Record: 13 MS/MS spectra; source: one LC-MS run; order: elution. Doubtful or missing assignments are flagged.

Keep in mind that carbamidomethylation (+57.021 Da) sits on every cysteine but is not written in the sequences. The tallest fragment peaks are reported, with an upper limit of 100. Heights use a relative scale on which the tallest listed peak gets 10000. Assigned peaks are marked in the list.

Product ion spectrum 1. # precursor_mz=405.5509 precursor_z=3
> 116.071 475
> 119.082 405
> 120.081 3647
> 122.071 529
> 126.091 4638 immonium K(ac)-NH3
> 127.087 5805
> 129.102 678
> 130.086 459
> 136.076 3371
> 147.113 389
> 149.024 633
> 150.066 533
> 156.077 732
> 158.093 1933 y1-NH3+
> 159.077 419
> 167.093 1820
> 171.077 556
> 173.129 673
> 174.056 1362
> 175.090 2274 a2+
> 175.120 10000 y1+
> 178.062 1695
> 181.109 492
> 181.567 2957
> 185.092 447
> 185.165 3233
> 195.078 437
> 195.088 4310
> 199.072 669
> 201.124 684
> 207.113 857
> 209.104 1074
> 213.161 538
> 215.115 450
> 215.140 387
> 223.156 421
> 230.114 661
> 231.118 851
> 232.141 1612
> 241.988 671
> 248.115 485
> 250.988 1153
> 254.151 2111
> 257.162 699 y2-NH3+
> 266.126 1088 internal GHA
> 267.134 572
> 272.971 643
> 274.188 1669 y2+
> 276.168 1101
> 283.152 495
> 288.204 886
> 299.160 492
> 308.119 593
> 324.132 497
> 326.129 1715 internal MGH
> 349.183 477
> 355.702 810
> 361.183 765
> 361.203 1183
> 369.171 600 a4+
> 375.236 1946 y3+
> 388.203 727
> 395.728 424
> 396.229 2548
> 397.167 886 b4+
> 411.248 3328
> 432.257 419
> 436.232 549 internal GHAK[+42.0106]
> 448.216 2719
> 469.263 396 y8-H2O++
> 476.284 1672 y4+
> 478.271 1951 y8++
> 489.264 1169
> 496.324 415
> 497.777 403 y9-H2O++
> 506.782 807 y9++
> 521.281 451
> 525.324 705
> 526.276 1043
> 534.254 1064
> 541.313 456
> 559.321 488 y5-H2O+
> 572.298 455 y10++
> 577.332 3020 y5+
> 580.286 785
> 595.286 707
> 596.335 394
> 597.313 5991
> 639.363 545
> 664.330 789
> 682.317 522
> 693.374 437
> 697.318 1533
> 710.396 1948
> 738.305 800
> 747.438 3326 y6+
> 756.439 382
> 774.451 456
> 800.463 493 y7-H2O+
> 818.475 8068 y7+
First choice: AMGHAK[+42.0106]TTTVR - confident
Matched intensity: 36%; Bond coverage: 10 of 10; Protein match: E3 ubiquitin-protein ligase TOM1 (TOM1, Q03280); Precursor neutral mass: 1213.631 Da
Likely co-fragmented peptide: VLADHVR, charge 2, m/z 405.24; its peaks: 213.161 is b2+, 411.248 is y3+, 526.276 is y4+, 597.313 is y5+, 710.396 is y6+

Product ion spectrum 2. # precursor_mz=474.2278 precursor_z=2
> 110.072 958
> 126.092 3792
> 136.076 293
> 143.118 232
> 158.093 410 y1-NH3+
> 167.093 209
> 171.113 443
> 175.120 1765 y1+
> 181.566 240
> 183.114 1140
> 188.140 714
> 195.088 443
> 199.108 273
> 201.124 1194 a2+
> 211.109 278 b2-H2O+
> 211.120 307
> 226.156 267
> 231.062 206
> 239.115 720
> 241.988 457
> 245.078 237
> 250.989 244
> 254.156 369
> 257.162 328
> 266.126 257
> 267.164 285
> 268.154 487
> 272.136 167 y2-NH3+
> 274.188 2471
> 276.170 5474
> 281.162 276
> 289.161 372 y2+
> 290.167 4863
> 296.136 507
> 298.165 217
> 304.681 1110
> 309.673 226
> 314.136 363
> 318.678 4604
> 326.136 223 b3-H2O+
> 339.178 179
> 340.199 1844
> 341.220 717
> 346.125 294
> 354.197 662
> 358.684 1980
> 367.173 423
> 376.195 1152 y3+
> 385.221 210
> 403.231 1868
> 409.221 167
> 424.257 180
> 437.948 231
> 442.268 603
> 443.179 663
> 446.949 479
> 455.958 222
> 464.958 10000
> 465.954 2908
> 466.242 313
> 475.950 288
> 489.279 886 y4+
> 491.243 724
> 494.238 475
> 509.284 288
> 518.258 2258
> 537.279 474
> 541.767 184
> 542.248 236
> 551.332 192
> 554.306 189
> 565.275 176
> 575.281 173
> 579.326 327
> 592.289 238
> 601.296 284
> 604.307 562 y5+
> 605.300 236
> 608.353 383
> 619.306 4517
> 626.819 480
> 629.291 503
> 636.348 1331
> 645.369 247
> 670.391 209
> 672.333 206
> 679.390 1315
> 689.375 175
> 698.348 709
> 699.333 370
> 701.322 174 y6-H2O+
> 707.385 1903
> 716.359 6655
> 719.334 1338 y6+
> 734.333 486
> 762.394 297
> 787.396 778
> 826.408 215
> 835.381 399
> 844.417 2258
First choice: EVDDLSNR - probable
Matched intensity: 9%; Bond coverage: 6 of 7; Protein match: LAS seventeen-binding protein 3 (LSB3, P43603); Precursor neutral mass: 946.441 Da

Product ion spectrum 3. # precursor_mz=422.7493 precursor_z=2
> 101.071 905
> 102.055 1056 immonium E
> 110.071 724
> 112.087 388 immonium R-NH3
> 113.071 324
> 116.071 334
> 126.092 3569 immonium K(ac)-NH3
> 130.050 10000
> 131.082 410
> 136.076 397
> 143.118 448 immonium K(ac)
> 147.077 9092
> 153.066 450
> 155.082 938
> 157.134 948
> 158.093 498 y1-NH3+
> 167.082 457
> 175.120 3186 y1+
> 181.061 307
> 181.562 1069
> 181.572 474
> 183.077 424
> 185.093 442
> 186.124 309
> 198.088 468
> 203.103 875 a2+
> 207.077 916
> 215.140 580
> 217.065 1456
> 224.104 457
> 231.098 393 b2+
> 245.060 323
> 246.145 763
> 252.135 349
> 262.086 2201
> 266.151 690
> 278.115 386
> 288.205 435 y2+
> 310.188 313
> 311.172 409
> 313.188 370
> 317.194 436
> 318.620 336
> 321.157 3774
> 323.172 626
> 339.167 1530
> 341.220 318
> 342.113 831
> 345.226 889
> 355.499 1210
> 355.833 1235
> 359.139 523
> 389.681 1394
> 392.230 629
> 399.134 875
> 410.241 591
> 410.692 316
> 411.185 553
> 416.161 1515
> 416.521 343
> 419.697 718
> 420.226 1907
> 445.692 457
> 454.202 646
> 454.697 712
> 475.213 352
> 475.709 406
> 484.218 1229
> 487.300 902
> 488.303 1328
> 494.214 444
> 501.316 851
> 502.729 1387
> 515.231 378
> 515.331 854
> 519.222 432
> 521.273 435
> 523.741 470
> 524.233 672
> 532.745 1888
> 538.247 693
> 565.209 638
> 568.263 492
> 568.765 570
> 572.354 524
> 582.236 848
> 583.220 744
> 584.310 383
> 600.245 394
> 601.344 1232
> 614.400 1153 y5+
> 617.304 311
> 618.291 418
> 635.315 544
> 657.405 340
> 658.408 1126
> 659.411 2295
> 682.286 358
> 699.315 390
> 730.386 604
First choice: TEK[+42.0106]GVLR - likely
Precursor neutral mass: 843.484 Da

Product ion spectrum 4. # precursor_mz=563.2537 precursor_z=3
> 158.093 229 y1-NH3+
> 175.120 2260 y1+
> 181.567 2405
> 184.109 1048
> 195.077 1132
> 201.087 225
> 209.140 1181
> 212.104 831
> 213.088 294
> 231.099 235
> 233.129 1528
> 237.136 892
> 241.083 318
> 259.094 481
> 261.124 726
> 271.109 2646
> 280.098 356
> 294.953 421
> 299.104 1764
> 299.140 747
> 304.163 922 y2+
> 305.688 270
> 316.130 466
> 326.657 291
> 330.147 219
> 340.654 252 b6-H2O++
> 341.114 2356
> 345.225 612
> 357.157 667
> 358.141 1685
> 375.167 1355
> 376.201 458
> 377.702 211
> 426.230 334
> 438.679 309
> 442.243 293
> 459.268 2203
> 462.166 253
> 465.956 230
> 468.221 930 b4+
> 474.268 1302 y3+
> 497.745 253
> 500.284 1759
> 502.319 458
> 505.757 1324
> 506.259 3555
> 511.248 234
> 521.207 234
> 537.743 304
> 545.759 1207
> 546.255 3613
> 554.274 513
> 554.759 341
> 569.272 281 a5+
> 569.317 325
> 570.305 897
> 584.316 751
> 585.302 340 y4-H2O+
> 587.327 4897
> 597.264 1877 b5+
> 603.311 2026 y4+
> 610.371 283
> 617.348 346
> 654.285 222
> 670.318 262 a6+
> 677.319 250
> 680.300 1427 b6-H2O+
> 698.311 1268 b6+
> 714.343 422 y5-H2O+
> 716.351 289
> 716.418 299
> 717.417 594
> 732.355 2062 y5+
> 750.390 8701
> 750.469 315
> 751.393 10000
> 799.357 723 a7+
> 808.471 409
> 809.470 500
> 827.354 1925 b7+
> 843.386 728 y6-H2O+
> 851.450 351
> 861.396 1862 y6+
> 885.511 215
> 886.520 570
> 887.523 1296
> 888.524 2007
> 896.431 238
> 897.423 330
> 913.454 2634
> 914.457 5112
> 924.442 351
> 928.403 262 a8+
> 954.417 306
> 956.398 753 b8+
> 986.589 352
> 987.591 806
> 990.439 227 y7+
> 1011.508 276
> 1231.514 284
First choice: [-17.0265]-QRAEETEEEEK[+42.0106]ER - confident
Matched intensity: 20%; Bond coverage: 9 of 12; Protein match: GTP cyclohydrolase 1 (FOL2, P51601); Precursor neutral mass: 1686.739 Da

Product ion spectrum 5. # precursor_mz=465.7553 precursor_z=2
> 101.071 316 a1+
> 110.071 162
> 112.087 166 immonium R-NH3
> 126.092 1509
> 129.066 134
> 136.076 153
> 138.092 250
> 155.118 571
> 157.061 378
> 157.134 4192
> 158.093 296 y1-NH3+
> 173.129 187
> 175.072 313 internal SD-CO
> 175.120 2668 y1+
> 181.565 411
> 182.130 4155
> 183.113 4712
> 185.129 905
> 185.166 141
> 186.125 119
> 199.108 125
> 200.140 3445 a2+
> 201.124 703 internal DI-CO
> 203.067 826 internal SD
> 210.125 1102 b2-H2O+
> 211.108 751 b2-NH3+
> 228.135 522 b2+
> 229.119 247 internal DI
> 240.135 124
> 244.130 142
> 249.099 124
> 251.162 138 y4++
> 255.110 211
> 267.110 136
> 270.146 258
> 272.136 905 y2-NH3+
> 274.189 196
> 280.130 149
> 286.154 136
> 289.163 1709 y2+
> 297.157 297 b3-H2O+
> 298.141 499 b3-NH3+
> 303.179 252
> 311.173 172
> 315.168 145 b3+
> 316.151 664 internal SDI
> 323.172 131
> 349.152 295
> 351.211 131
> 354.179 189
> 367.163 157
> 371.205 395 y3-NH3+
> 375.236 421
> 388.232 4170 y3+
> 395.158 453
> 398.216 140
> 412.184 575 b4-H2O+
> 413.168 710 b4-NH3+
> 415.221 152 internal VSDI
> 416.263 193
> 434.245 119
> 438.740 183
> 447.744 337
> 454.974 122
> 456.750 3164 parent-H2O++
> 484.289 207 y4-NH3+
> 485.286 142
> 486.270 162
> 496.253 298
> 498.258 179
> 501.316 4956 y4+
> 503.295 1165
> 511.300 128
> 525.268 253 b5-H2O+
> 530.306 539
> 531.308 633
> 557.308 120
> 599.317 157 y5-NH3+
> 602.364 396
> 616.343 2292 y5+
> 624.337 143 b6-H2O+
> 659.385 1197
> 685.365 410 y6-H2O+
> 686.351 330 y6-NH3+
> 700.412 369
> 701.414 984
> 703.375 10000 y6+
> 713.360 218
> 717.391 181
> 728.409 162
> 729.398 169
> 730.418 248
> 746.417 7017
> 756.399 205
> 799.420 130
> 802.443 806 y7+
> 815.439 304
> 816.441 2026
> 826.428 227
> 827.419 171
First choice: QVSDIVNR - confident
Matched intensity: 52%; Bond coverage: 7 of 7; Protein match: Phosphatidylethanolamine N-methyltransferase (CHO2, P05374); Precursor neutral mass: 929.496 Da
Likely co-fragmented peptide: AISGVQTVR, charge 2, m/z 465.77; its peaks: 185.129 is b2+, 274.189 is y2+, 375.236 is y3+, 503.295 is y4+, 602.364 is y5+, 659.385 is y6+, 746.417 is y7+

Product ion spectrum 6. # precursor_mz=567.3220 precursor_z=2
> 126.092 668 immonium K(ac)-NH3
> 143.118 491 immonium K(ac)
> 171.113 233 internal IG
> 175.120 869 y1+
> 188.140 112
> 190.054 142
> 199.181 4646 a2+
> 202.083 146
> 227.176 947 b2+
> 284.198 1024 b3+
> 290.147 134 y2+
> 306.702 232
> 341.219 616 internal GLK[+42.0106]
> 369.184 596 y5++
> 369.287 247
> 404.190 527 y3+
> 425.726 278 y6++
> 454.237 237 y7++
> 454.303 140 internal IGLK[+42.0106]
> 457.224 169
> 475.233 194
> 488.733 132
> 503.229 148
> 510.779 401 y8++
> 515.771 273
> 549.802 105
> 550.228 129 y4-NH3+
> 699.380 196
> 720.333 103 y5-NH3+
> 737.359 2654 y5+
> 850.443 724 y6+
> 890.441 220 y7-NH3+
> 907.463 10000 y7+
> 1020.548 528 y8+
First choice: LIGLK[+42.0106]YNDR - confident
Matched intensity: 93%; Bond coverage: 7 of 8; Protein match: Endoplasmic reticulum chaperone BiP (KAR2, P16474); Precursor neutral mass: 1132.629 Da

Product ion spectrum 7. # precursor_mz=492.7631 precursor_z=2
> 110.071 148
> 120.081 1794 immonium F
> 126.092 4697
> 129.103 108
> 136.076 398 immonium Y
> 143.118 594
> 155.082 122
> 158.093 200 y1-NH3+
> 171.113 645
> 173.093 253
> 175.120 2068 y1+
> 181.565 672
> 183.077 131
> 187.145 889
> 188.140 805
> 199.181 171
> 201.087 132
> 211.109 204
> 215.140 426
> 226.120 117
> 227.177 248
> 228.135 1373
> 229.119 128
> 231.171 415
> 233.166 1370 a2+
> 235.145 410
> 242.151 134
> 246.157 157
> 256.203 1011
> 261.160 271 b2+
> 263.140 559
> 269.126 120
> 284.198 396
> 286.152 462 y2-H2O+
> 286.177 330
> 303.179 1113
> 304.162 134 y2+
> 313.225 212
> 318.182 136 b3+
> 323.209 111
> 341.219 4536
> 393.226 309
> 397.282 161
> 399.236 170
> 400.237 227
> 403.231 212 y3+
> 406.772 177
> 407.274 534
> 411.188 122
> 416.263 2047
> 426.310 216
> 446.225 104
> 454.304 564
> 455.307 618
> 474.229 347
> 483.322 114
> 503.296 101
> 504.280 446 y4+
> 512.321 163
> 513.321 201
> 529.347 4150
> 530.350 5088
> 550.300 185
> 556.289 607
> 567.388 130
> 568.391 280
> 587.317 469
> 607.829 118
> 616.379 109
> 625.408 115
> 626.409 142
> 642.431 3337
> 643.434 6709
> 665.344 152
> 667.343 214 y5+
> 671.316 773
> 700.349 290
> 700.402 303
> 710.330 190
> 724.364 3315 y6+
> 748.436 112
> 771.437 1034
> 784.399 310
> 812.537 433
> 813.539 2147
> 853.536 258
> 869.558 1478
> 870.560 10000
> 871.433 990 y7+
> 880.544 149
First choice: LFGYTVER - confident
Matched intensity: 15%; Bond coverage: 7 of 7; Protein match: eIF-2-alpha kinase GCN2 (GCN2, P15442); Precursor neutral mass: 983.512 Da
Likely co-fragmented peptide: TLALISPDR, charge 2, m/z 493.29; its peaks: 215.140 is b2+, 286.177 is b3+, 474.229 is y4+, 587.317 is y5+, 700.402 is y6+, 771.437 is y7+

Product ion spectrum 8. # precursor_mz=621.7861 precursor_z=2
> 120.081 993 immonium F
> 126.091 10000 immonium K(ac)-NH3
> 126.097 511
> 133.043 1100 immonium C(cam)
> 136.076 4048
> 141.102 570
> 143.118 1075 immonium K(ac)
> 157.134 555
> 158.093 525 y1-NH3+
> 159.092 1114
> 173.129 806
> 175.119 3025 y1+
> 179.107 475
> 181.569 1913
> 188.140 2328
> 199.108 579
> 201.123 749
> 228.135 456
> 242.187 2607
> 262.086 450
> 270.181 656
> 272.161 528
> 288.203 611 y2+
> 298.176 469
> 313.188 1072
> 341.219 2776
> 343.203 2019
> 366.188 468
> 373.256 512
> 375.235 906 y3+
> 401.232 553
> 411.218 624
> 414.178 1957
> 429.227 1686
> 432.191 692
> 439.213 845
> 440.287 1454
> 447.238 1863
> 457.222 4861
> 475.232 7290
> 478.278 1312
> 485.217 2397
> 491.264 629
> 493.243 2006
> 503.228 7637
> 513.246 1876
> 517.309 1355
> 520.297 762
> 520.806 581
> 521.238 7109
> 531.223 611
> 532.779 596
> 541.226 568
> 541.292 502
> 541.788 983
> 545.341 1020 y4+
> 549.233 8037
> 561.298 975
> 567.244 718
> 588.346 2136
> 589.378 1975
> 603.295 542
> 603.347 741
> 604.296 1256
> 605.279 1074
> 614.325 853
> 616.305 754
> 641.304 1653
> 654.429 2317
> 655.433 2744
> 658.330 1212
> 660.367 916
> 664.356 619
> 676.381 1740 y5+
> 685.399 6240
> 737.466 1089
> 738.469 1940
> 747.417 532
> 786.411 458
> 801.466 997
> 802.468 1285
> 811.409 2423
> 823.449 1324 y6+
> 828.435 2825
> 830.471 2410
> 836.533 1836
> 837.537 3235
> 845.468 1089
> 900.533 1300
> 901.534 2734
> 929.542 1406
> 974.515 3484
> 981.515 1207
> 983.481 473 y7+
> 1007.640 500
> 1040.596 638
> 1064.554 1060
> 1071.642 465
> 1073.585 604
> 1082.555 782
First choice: SGDCFMK[+42.0106]SLR - probable
Matched intensity: 14%; Bond coverage: 7 of 9; Protein match: Uridine kinase (URK1, P27515); Precursor neutral mass: 1241.558 Da

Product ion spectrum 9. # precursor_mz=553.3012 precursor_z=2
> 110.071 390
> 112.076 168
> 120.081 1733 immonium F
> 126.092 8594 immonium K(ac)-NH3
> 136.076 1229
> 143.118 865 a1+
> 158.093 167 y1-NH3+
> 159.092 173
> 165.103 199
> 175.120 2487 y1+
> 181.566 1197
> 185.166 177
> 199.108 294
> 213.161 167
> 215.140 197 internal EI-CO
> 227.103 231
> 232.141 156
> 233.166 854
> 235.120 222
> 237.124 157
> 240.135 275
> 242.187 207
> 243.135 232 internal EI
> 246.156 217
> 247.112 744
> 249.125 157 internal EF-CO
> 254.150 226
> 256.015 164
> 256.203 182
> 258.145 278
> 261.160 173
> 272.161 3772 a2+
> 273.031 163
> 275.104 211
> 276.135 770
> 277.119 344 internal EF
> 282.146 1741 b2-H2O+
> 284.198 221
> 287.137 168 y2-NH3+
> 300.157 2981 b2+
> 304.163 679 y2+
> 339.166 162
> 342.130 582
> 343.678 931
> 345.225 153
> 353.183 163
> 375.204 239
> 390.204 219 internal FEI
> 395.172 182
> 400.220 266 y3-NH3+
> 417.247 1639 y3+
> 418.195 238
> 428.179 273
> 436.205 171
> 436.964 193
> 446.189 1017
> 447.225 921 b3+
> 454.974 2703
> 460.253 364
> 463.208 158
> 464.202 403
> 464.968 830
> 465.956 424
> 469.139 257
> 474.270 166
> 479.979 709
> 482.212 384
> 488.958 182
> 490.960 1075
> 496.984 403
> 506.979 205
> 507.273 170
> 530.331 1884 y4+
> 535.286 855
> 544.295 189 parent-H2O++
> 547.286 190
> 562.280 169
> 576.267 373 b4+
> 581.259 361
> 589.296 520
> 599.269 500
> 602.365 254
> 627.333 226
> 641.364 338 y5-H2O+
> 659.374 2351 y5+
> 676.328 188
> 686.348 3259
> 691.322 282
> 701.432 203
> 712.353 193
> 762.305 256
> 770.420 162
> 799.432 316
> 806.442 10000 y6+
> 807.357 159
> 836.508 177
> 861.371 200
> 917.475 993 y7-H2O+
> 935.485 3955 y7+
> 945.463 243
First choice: K[+42.0106]EFEILER - confident
Matched intensity: 60%; Bond coverage: 7 of 7; Protein match: mRNA-capping enzyme subunit alpha (CEG1, Q01159); Precursor neutral mass: 1104.588 Da

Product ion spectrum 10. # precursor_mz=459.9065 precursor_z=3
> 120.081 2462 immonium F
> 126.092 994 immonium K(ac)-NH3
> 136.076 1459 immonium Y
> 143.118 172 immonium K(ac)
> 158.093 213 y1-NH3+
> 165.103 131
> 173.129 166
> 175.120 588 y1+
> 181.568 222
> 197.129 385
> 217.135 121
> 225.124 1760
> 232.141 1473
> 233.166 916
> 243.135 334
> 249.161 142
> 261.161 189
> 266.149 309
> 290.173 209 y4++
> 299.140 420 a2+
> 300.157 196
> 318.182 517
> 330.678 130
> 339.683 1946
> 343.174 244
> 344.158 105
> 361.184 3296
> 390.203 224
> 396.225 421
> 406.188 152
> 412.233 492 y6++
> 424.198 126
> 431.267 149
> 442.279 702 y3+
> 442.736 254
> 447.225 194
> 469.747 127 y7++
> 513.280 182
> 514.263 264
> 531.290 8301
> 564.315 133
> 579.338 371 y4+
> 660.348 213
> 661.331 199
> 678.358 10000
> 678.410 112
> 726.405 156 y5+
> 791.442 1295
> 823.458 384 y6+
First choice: YYLDPFHPK[+42.0106]R - confident
Matched intensity: 20%; Bond coverage: 6 of 9; Protein match: Large ribosomal subunit protein bL27m (MRP7, P12687); Precursor neutral mass: 1376.698 Da

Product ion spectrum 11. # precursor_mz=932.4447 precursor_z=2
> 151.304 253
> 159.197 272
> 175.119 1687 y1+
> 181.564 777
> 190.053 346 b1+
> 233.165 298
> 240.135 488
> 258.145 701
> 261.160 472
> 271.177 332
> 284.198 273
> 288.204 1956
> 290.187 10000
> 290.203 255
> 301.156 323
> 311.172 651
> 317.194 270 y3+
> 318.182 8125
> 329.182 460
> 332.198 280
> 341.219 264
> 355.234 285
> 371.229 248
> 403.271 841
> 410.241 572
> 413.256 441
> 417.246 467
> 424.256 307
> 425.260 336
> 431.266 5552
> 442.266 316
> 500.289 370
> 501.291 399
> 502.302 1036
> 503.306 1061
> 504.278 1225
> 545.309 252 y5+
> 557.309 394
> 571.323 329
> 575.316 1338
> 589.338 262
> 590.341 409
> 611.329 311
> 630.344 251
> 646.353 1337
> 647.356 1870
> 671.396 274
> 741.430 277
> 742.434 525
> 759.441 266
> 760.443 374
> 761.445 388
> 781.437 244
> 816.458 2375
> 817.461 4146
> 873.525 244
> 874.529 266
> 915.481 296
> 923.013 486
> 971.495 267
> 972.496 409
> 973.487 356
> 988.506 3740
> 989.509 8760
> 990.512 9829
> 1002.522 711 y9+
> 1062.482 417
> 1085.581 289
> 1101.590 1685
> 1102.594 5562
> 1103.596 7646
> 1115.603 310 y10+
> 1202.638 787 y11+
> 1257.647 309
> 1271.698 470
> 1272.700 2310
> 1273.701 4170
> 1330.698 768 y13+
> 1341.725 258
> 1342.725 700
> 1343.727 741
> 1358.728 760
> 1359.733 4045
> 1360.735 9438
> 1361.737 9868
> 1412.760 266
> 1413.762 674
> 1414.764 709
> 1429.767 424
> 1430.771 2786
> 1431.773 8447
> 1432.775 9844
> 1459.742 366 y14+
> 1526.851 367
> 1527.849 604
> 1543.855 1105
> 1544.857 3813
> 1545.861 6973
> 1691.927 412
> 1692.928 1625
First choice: [+42.0106]-M[+15.9949]NTEGASLSEQLLDAAR - probable
Matched intensity: 3%; Bond coverage: 9 of 16; Protein match: Ankyrin repeat-containing protein YGL242C (YGL242C, P53066); Precursor neutral mass: 1862.875 Da

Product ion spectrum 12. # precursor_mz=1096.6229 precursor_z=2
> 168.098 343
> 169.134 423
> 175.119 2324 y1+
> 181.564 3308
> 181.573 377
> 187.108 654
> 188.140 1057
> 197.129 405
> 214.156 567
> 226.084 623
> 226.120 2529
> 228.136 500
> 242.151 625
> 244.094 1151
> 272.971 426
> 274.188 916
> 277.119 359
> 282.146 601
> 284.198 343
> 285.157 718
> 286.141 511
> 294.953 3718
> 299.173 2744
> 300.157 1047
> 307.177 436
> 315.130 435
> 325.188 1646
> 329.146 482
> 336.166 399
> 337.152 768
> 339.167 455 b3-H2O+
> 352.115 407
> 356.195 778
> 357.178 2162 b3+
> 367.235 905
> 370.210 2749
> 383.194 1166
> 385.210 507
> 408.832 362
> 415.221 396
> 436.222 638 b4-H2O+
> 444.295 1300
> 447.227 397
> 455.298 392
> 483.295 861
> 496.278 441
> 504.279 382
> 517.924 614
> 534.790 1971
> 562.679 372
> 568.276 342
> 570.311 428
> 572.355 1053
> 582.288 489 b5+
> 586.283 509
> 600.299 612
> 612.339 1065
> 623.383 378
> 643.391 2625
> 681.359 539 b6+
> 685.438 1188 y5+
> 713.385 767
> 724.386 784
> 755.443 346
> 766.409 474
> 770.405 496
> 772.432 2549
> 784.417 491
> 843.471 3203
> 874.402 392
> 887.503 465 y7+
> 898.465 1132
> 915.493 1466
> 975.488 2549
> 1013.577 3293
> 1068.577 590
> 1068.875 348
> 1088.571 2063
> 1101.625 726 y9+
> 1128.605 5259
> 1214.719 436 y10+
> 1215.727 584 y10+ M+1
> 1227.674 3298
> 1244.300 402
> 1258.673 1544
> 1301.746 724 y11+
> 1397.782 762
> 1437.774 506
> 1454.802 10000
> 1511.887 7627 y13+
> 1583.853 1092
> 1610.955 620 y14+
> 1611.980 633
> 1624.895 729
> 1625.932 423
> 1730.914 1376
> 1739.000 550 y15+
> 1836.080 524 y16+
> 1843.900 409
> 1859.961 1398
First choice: LDQPQVPLSLTLSDK[+42.0106]NLLR - confident
Matched intensity: 17%; Bond coverage: 10 of 18; Protein match: Poly(A) polymerase (PAP1, P29468); Precursor neutral mass: 2191.231 Da

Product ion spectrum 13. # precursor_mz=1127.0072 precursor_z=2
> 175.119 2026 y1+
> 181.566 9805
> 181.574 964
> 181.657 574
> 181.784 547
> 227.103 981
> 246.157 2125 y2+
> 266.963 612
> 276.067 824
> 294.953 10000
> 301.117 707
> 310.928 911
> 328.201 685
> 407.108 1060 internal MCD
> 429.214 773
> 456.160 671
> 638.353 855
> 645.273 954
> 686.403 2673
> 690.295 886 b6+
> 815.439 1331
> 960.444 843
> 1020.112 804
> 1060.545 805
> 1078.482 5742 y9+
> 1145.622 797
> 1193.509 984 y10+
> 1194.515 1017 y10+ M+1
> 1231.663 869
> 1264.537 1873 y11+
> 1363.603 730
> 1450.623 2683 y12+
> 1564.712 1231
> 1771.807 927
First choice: GLMCDLLWADPVENYDDAR - probable
Matched intensity: 31%; Bond coverage: 7 of 18; Protein match: Serine/threonine-protein phosphatase 2B catalytic subunit A1 (CNA1, P23287); Precursor neutral mass: 2252.000 Da

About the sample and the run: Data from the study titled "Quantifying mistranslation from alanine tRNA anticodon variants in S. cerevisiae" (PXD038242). This one is from Saccharomyces cerevisiae. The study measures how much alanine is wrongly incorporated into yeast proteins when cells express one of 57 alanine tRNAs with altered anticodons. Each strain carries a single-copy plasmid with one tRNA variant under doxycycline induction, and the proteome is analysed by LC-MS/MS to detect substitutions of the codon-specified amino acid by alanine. Sample details: material: cells; medium: medium lacking leucine and uracil. The proteins underwent trypsin digestion. Instrument: Orbitrap Eclipse; fragmentation: HCD.